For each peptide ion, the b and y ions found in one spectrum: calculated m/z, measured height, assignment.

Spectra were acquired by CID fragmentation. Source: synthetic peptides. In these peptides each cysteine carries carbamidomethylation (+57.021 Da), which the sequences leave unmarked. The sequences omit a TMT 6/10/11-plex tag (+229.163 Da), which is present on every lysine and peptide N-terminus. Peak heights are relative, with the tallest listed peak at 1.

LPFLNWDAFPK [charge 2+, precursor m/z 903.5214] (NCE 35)
343.254  0.33 <b1>
376.276  0.11 <y1>
440.307  0.01 <b2>
473.328  1.00 <y2>
587.375  0.10 <b3>
620.397  0.17 <y3>
691.434  0.78 <y4>
700.460  0.16 <b4>
732.398  0.21 <y10 2+>
806.461  0.19 <y5>
814.502  0.16 <b5>
992.540  0.17 <y6>
1000.582  0.10 <b6>
1106.583  0.22 <y7>
1115.609  0.73 <b7>
1186.646  0.19 <b8>
1219.667  0.08 <y8>
1333.714  0.49 <b9>
1366.736  0.03 <y9>
1430.767  0.01 <b10>
1463.788  0.85 <y10>

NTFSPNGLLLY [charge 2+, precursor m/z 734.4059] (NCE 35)
295.165  0.44 <y2>
408.249  0.22 <y3>
578.355  0.22 <y5>
592.329  0.78 <b3>
679.361  0.56 <b4>
789.451  0.33 <y7>
876.483  0.33 <y8>
1060.562  0.67 <b8>
1173.646  1.00 <b9>

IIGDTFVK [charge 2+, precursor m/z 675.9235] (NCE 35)
343.254  0.45 <b1>
376.276  0.34 <y1>
456.338  0.26 <b2>
475.344  0.18 <y2>
513.360  0.10 <b3>
622.413  0.14 <y3>
628.387  1.00 <b4>
723.460  0.95 <y4>
729.434  0.09 <b5>
838.487  0.09 <y5>
876.503  0.15 <b6>
895.509  0.47 <y6>
975.571  0.18 <b7>
1008.593  0.61 <y7>

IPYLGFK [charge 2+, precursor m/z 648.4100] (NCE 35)
343.254  0.53 <b1>
376.276  0.05 <y1>
477.287  0.05 <y6 2+>
523.344  0.03 <y2>
580.366  0.15 <y3>
603.370  0.03 <b3>
693.450  0.07 <y4>
716.454  0.06 <b4>
773.476  0.01 <b5>
856.513  0.03 <y5>
920.544  0.02 <b6>
953.566  1.00 <y6>

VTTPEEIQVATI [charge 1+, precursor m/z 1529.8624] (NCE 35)
531.334  0.11 <b3>
757.429  0.11 <b5>
886.472  0.37 <b6>
999.536  0.48 <y9>
1100.583  0.02 <y10>
1127.615  0.73 <b8>
1201.631  0.01 <y11>
1226.683  1.00 <b9>
1297.720  0.83 <b10>
1398.768  0.47 <b11>

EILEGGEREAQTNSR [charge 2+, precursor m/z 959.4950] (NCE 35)
359.213  0.31 <b1>
472.297  0.31 <b2>
585.381  0.38 <b3>
602.787  0.38 <y11 2+>
676.337  0.38 <y6>
714.424  0.92 <b4>
771.445  0.23 <b5>
771.902  0.23 <b12 2+>
780.392  1.00 <y14 2+>
805.380  0.31 <y7>
828.466  0.31 <b6>
828.923  0.15 <b13 2+>
872.439  0.38 <b14 2+>
1113.610  0.08 <b8>
1204.567  0.46 <y11>
1242.653  0.31 <b9>
1559.777  0.08 <y14>
1743.871  0.08 <b14>

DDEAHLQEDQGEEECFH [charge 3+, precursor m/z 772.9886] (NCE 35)
303.145  0.09 <y2>
345.197  0.08 <b1>
399.185  0.88 <b5 2+>
455.727  0.25 <b6 2+>
460.224  0.47 <b2>
463.176  0.17 <y3>
519.756  0.60 <b7 2+>
575.709  0.05 <y9 2+>
584.278  0.42 <b8 2+>
589.267  0.72 <b3>
592.218  0.15 <y4>
640.230  0.02 <y10 2+>
641.791  1.00 <b9 2+>
660.304  0.97 <b4>
704.260  0.11 <y11 2+>
705.820  0.55 <b10 2+>
721.261  0.32 <y5>
734.331  0.34 <b11 2+>
760.802  0.08 <y12 2+>
797.363  0.76 <b5>
798.852  0.57 <b12 2+>
829.331  0.11 <y13 2+>
850.304  0.12 <y6>
863.374  0.57 <b13 2+>
864.850  0.67 <y14 2+>
907.325  0.60 <y7>
910.447  0.45 <b6>
927.895  0.44 <b14 2+>
929.371  0.15 <y15 2+>
986.884  0.04 <y16 2+>
1007.910  0.71 <b15 2+>
1035.384  0.37 <y8>
1038.505  0.12 <b7>
1081.445  0.74 <b16 2+>
1150.411  0.38 <y9>
1167.548  0.06 <b8>
1279.453  0.33 <y10>
1282.575  0.13 <b9>
1407.512  0.10 <y11>
1410.633  0.03 <b10>
1520.596  0.10 <y12>